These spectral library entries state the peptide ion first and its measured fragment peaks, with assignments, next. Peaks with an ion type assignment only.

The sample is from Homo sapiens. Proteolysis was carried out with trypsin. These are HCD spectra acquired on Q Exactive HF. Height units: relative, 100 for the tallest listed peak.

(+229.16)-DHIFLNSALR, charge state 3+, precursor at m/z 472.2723
110.07	29	immonium H
112.09	3	immonium R-NH3
120.08	57	immonium F
157.13	3	int. AL-CO
158.09	9	y1-NH3
175.12	23	y1
185.13	4	int. AL
202.08	6	int. NS
230.17	25	tag ion
233.16	8	int. IF-CO
241.63	10	b2 2+
261.16	4	int. IF
271.18	10	y2-NH3
273.12	8	int. NSA
288.20	4	y2
298.17	3	b3 2+
342.21	2	y3-NH3
345.20	50	b1
359.24	4	y3
446.27	9	y4
454.26	32	a2
464.25	4	b2-H2O
482.26	100	b2
543.29	6	y5-NH3
560.32	20	y5
567.35	6	a3
595.34	14	b3
673.40	18	y6
820.47	13	y7
Posterior probability: 99%

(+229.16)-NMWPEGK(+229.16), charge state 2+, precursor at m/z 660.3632
159.09	6	immonium W
230.17	100	tag ion
316.22	13	a1
344.21	68	b1
376.28	18	y1
433.30	35	y2
447.26	34	a2
475.25	56	b2
562.34	6	y3
633.34	24	a3
641.38	4	y4-H2O
845.47	11	y5
887.43	3	b5
976.51	4	y6
Posterior probability: 90%

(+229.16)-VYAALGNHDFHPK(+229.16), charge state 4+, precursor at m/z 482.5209
110.07	76	immonium H
120.08	7	immonium F
136.08	13	immonium Y
185.13	4	int. AL
230.17	49	tag ion
237.17	16	y2 2+
252.11	3	int. NH
253.09	14	int. HD
257.14	3	int. FH-CO
285.13	6	int. FH
301.24	16	a1
309.13	3	int. GNH
313.19	4	int. AALG
329.24	35	b1
367.14	4	int. NHD
376.28	53	y1
400.16	5	int. HDF
424.16	12	int. GNHD
464.31	5	a2
473.33	100	y2
492.30	48	b2
535.34	10	a3
563.34	60	b3
577.30	5	b9-NH3 2+
585.81	8	b9 2+
606.38	7	a4
610.39	3	y3
634.38	42	b4
747.46	5	b5
757.46	4	y4
804.48	5	b6
872.48	3	y5
918.52	6	b7
Posterior probability: 99%